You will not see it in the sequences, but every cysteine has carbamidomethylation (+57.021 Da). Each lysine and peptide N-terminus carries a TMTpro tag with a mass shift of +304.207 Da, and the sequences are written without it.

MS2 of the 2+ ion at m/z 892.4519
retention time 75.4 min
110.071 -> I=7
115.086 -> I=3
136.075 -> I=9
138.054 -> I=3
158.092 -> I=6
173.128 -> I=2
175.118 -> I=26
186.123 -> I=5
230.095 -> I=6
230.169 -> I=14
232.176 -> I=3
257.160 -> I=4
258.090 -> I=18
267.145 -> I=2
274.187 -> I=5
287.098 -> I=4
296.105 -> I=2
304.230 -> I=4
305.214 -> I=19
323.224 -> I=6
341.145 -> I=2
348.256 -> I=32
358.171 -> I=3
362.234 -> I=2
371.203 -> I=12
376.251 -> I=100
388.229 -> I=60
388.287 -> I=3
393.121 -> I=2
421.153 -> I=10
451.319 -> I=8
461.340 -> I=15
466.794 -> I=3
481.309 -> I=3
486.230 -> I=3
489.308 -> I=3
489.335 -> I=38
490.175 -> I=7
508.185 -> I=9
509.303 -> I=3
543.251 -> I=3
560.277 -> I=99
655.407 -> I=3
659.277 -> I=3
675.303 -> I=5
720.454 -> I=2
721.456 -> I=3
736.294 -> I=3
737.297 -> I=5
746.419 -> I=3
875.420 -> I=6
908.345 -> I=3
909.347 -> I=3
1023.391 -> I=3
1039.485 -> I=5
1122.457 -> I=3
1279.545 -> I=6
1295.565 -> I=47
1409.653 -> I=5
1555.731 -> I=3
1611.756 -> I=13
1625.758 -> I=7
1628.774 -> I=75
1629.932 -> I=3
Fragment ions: 175.118 y1 +R | 274.187 y2 +V | 388.229 y3 +N | 560.277 y5 +GD | 675.303 y6 +D | 875.420 y8 +SL | 1295.565 y11 +PCY | 376.251 b1 +A | 489.335 b2 +I | 746.419 b4 +PC | 158.092 y1-NH3 | 257.160 y2-NH3 | 371.203 y3-NH3 | 486.230 y4-NH3 | 543.251 y5-NH3 | 348.256 a1 | 461.340 a2 | 230.095 int. PC-CO | 258.090 int. PC | 287.098 int. GDN | 421.153 int. PCY | 508.185 int. PCYS | 736.294 int. PCYSLD | 136.075 imm Y | 305.214 intact tag
Matches:
- AIPCYSLDGDNVR [99%]
Modifications: only the fixed ones
Elemental formula: C70[13C]7H123N19[15N]2O25S
Theoretical neutral mass: 1782.8895 Da
Error: -0.2 ppm
Share of listed intensity explained: 70%
Termini: one end was not made by the enzyme

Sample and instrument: The specimen is from Mus musculus. Digestion protease: trypsin. Instrument = Orbitrap Fusion Lumos.